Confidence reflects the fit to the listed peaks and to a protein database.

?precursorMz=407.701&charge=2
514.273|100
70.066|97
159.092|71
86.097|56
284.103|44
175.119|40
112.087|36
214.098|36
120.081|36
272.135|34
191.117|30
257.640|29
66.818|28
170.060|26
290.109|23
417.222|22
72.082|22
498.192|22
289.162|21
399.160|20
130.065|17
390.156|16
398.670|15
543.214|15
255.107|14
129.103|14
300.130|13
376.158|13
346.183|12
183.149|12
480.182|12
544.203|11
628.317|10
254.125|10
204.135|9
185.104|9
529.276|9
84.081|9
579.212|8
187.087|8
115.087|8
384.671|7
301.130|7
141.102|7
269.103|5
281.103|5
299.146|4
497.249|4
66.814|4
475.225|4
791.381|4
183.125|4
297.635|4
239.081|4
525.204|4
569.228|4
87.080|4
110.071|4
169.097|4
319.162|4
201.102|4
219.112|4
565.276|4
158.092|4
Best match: WNPAGNR
Certainty: 0.99
Modifications: none
Formula: C35H51N13O10
Calculated mass: 813.3882 Da
Share of listed intensity explained: 48%
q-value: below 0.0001
Protein's organism: Myxococcus xanthus
Measured neutral mass: 813.387 Da
Peak identities: 514.273 (y5) | 70.066 (Imm-P) | 159.092 (Imm-W) | 284.103 (b2-NH3) | 175.119 (y1) | 112.087 (Imm-R-NH3) | 272.135 (y2-NH3) | 257.640 (y5^2+) | 417.222 (y4) | 289.162 (y2) | 346.183 (y3) | 628.317 (y6) | 301.130 (b2) | 141.102 (int. PA-CO) | 497.249 (y5-NH3) | 169.097 (int. PA) | 158.092 (y1-NH3)

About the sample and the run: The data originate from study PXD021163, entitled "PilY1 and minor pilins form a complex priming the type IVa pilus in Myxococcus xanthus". The sample derives from Myxococcus xanthus DK 1622. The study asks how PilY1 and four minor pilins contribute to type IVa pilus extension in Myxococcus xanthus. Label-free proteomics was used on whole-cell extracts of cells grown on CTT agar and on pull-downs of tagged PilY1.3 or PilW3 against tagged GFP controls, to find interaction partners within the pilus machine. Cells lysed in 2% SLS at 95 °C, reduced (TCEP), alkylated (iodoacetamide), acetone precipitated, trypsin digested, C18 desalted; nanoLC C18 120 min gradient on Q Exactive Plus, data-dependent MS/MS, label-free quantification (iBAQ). Conditions of this sample: strain: DK1622 derivative. The sample was digested using trypsin.